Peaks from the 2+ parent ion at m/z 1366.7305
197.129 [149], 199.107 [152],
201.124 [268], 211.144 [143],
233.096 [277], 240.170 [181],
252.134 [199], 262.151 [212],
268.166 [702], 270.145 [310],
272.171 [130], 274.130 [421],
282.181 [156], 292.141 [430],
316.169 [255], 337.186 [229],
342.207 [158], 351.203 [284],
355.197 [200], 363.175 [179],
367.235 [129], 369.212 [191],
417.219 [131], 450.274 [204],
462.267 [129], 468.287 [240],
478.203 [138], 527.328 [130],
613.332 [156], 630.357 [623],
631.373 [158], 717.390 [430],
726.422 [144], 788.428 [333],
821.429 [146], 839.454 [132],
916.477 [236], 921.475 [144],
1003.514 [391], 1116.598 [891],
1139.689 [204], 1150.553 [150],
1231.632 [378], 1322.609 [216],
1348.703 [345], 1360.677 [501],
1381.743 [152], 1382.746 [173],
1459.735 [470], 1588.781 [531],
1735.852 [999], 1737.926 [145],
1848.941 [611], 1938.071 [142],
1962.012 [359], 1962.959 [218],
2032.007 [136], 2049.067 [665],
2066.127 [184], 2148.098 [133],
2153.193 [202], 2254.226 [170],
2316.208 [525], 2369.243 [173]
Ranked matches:
1. IAMTPAVSLLFEVEDLSQASPATVSR, probability 90%
Mods: none | Precursor error: +13.2 ppm | Intensity explained: 64% | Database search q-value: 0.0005 | From protein: Dynein-1-beta heavy chain, flagellar inner arm I1 complex (DHC10, Q9MBF8) | Species: Chlamydomonas reinhardtii | Order not shown by the fragments: I1-M3, P5-A6, P21-A22, T23-V24, S25-R26
Assigned peaks:
* 262.151 = y2
* 462.267 = y4
* 630.357 = y6
* 717.390 = y7
* 788.428 = y8
* 916.477 = y9
* 1003.514 = y10
* 1116.598 = y11
* 1231.632 = y12
* 1360.677 = y13
* 1459.735 = y14
* 1588.781 = y15
* 1735.852 = y16
* 1848.941 = y17
* 1962.012 = y18
* 2049.067 = y19
* 2148.098 = y20
* 2316.208 = y22
* 316.169 = b3
* 417.219 = b4
* 613.332 = y6-NH3
* 2032.007 = y19-NH3
* 199.107 = internal-TP
* 201.124 = internal-SL
* 233.096 = internal-MT
* 252.134 = internal-TPA-H2O
* 268.166 = internal-PAV
* 270.145 = internal-TPA
* 355.197 = internal-PAVS
* 369.212 = internal-TPAV

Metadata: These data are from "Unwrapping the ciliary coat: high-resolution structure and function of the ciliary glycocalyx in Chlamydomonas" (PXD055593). The origin of the sample is Chlamydomonas reinhardtii. Sample conditions: strain: M32; genotype: wild type; material: isolated cilia. Proteolysis was carried out with trypsin. Note that the data were acquired on Q Exactive HF with HCD fragmentation.